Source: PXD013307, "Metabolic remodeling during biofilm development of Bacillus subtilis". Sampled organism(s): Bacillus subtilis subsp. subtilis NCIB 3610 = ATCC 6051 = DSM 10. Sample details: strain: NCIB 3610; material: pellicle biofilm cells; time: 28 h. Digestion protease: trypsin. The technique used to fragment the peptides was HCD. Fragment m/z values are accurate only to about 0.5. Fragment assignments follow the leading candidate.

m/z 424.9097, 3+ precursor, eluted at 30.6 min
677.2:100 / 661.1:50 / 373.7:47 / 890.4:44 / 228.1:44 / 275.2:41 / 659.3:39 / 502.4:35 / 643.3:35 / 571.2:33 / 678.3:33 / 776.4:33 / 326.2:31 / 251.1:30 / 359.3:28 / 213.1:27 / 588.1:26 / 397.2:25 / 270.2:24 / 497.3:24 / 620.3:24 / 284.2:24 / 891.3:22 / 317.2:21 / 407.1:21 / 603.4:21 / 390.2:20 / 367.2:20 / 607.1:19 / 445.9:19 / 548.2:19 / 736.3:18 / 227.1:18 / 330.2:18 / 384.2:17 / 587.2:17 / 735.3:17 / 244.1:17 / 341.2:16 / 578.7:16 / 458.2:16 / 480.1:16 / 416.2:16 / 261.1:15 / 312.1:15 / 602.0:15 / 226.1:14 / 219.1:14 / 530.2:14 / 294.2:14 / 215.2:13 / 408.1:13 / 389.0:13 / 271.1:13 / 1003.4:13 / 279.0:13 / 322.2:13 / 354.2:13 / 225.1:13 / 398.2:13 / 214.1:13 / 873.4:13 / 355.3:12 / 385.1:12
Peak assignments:
| m/z | ion |
|---|---|
| 270.2 | b3 |
| 275.2 | y2 |
| 389.0 | y7++ |
| 390.2 | y3 |
| 445.9 | y8++ |
| 497.3 | b5 |
| 502.4 | y9++ |
| 587.2 | y11++ |
| 620.3 | y5 |
| 677.2 | y6 |
| 678.3 | y6 iso1 |
| 776.4 | y7 |
| 890.4 | y8 |
| 891.3 | y8 iso1 |
| 1003.4 | y9 |
What it could be:
1) VGLLNVGTEDKK, probability 0.99
Formula: C55H97N15O19; Calculated monoisotopic mass: 1271.7085 Da